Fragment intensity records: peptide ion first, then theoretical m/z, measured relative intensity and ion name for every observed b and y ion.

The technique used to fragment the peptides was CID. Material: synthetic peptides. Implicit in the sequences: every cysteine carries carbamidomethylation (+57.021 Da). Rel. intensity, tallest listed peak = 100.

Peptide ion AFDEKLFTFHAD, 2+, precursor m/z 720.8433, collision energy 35
[
* 219.113: 3 = b2
* 334.140: 12 = b3
* 342.141: 25 = y3
* 463.182: 11 = b4
* 489.209: 16 = y4
* 550.277: 3 = b9^2
* 554.277: 20 = y9^2
* 590.257: 41 = y5
* 591.277: 15 = b5
* 611.791: 28 = y10^2
* 618.806: 100 = b10^2
* 654.325: 85 = b11^2
* 685.325: 25 = y11^2
* 704.361: 42 = b6
* 737.325: 36 = y6
* 850.409: 53 = y7
* 851.430: 53 = b7
* 952.477: 16 = b8
* 978.504: 23 = y8
* 1099.546: 39 = b9
* 1107.547: 9 = y9
* 1222.574: 12 = y10
* 1236.605: 3 = b10
]

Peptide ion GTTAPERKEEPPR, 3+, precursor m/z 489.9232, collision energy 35
[
* 159.076: 2 = b2
* 185.116: 2 = y3^2
* 260.124: 1 = b3
* 314.158: 3 = y5^2
* 331.161: 3 = b4
* 369.224: 13 = y3
* 421.230: 3 = b8^2
* 456.257: 20 = y7^2
* 498.267: 3 = y4
* 520.778: 3 = y8^2
* 550.273: 8 = b10^2
* 557.257: 2 = b6
* 569.304: 91 = y9^2
* 604.823: 30 = y10^2
* 627.310: 3 = y5
* 647.325: 2 = b12^2
* 655.347: 100 = y11^2
* 841.453: 2 = b8
]

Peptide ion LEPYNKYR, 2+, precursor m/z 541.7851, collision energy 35
[
* 243.134: 4 = b2
* 338.182: 1 = y2
* 420.722: 100 = y6^2
* 466.277: 2 = y3
* 485.243: 3 = y7^2
* 580.320: 5 = y4
* 743.383: 3 = y5
* 840.436: 22 = y6
]

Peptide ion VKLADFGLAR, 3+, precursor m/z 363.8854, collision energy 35
[
* 114.589: 1 = b2^2
* 171.131: 6 = b3^2
* 175.119: 10 = y1
* 180.124: 10 = y3^2
* 206.650: 2 = b4^2
* 208.634: 21 = y4^2
* 228.171: 7 = b2
* 246.156: 100 = y2
* 264.163: 16 = b5^2
* 282.169: 38 = y5^2
* 337.697: 52 = b6^2
* 339.682: 6 = y6^2
* 341.255: 5 = b3
* 359.240: 38 = y3
* 375.201: 2 = y7^2
* 412.292: 4 = b4
* 416.262: 93 = y4
* 422.750: 30 = b8^2
* 431.743: 14 = y8^2
* 458.269: 4 = b9^2
* 495.790: 21 = y9^2
* 527.319: 23 = b5
* 563.330: 8 = y5
* 674.387: 14 = b6
* 678.357: 2 = y6
* 731.409: 11 = b7
]